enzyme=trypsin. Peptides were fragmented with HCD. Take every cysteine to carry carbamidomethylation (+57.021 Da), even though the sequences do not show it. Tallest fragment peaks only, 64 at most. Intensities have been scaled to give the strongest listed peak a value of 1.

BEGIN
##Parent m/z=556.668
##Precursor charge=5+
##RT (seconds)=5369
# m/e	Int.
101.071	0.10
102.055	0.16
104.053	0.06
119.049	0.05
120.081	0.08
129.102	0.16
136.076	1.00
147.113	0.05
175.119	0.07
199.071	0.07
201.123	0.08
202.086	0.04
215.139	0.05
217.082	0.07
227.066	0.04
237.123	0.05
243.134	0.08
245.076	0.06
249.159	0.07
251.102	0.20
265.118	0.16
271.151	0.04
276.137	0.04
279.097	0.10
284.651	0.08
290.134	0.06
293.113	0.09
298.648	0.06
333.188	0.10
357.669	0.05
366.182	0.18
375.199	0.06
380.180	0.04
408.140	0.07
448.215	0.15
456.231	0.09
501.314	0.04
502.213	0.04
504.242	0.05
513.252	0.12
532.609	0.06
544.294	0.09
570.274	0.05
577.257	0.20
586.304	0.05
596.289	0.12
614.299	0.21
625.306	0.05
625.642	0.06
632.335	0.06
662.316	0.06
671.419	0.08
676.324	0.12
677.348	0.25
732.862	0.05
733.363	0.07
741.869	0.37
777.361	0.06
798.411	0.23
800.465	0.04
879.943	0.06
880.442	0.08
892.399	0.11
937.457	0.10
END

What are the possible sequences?
NRGQGTYEDYLEGFRVFDKEGNGK
Estimated confidence: 99%

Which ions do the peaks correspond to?
| m/z | ion |
|---|---|
| 136.076 | imm Y |
| 741.869 | y13++ |
| 677.348 | y12++ |
| 798.411 | y14++ |
| 614.299 | b6 |
| 251.102 | internal-DY-CO |
| 129.102 | y1-H2O |
| 102.055 | imm E |
| 265.118 | internal-TY |
| 513.252 | b5 |
| 596.289 | b6-H2O |
| 279.097 | internal-DY |
| 937.457 | y16++ |
| 101.071 | imm Q |
| 456.231 | b4 |
| 293.113 | internal-YE |
| 243.134 | internal-LE |
| 120.081 | imm F |
| 880.442 | y15++ iso1 |
| 733.363 | y13-NH3++ |
| 217.082 | internal-ED-CO |
| 408.140 | internal-YED |
| 375.199 | y4 |
| 879.943 | y15++ |
| 245.076 | internal-ED |
| 532.609 | y14+++ |
| 298.648 | b6-H2O++ |
| 625.642 | y16+++ iso1 |
| 777.361 | b7 |
| 632.335 | y6 |
| 215.139 | internal-LE-CO |
| 586.304 | a6 |
| 732.862 | y13-H2O++ |
| 237.123 | internal-TY-CO |
| 147.113 | y1 |
| 504.242 | y5 |
| 625.306 | y16+++ |
| 380.180 | b7-H2O++ |
| 502.213 | b9-H2O++ |
| 227.066 | internal-ED-H2O |
| 271.151 | b2 |
Probably co-isolated: KKLETDLMQLQSEVEDASR [z=4] - y1 175.119, y3 333.188, y4 448.215, y5 577.257, y6 676.324, y8 892.399